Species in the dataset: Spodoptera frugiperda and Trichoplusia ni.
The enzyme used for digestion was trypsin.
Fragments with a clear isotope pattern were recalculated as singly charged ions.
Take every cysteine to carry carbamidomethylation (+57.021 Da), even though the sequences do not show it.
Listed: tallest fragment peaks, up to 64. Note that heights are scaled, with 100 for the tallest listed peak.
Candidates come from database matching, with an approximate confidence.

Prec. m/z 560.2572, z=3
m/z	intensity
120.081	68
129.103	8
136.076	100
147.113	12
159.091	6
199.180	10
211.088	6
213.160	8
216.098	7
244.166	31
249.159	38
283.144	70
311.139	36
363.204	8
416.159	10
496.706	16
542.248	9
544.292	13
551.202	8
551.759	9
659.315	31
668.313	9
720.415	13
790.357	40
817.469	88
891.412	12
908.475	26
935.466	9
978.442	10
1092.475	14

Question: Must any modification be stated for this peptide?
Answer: No, there is none to report.

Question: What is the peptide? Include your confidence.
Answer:
  FYLYNSTMDYHPK, very strong, 99%

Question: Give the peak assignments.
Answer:
immonium F 120.081
y1-H2O+ 129.103
immonium Y 136.076
y1+ 147.113
y2+ 244.166
a2+ 283.144
b2+ 311.139
int DYH 416.159
y4+ 544.292
y5+ 659.315
y6+ 790.357
y7+ 891.412
y8+ 978.442
y9+ 1092.475

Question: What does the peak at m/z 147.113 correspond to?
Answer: You are looking at y1+ at m/z 147.113, which corresponds to the last residue (K), charge 1+.

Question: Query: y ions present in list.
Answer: y1, y2, y4, y5, y6, y7, y8 and y9.